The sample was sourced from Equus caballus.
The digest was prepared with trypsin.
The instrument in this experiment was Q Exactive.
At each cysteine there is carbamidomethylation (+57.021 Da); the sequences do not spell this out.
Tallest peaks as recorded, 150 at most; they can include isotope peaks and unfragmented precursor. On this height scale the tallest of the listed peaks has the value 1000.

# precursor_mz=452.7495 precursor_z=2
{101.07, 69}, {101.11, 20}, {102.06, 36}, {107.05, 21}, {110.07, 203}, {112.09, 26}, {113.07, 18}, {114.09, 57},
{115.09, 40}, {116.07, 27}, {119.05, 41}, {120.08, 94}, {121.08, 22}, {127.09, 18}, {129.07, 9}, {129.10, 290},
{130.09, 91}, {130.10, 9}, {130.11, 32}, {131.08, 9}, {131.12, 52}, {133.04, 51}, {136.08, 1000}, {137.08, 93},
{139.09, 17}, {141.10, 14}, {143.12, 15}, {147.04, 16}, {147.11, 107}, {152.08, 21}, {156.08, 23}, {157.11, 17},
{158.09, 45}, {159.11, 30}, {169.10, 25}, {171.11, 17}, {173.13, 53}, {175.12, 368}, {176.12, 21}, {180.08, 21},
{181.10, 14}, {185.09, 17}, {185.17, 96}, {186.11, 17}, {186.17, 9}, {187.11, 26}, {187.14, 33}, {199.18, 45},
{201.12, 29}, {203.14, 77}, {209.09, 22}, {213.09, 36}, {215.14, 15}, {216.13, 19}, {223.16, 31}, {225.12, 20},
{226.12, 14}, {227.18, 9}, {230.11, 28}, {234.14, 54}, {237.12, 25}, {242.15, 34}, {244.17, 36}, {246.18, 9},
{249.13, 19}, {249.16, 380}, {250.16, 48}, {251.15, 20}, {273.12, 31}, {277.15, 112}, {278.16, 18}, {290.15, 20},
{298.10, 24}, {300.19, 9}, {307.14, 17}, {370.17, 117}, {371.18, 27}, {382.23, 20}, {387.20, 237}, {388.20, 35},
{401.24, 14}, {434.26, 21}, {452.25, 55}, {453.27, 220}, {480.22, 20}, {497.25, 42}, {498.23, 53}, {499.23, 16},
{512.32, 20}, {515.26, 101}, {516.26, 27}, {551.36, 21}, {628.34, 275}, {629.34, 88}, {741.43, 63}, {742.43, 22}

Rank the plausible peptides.
#1 YLIQPDR (confident, 99%)

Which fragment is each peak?
immonium Q 101.07 | immonium R-NH3 112.09 | immonium Y 136.08 | immonium Y isotope 137.08 | y1-H2O 157.11 | y1-NH3 158.09 | y1 175.12 | y1 isotope 176.12 | internal-PD-CO 185.09 | internal-LI-CO 199.18 | internal-PD 213.09 | internal-QP 226.12 | internal-LI 227.18 | internal-IQ 242.15 | y4-H2O^2+ 249.13 | a2 249.16 | a2 isotope 250.16 | y2-NH3 273.12 | b2 277.15 | b2 isotope 278.16 | y2 290.15 | y3-NH3 370.17 | y3-NH3 isotope 371.18 | y3 387.20 | y3 isotope 388.20 | y4-H2O 497.25 | y4-NH3 498.23 | y4-NH3 isotope 499.23 | y4 515.26 | y4 isotope 516.26 | y5 628.34 | y5 isotope 629.34 | y6 741.43 | y6 isotope 742.43